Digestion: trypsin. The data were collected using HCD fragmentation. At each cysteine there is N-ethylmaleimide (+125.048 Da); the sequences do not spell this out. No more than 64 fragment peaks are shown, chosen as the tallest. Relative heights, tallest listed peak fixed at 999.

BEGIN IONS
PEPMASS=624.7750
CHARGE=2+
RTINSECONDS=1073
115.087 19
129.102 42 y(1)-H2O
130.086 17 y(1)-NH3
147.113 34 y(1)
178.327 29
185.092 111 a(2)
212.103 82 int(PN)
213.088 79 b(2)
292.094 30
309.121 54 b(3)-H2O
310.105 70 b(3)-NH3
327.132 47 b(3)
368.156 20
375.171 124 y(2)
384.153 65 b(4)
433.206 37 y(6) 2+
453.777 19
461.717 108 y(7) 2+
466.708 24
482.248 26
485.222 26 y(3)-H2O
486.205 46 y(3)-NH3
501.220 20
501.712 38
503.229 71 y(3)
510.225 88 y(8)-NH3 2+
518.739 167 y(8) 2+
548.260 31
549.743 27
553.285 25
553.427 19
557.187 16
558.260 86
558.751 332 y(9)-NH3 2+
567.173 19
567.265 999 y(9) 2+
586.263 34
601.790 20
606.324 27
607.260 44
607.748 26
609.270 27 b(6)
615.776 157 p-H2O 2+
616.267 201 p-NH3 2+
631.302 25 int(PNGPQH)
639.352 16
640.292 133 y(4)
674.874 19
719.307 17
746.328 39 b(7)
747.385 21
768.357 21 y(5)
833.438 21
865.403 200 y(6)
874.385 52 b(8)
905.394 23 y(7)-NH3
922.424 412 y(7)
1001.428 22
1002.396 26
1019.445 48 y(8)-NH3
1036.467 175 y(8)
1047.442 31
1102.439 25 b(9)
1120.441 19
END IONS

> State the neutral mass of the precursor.
Neutral mass = 2 × (m/z − 1.00728) = 1247.535 Da.

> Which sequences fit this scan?
DPNGPQHQCK (prob. 99%)

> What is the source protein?
Pyridoxal phosphate phosphatase PHOSPHO2 (Rt10032_c04g1740, A0A511KBH6, Rhodotorula toruloides), residues 171 to 180; number of other genes with the same peptide: 3.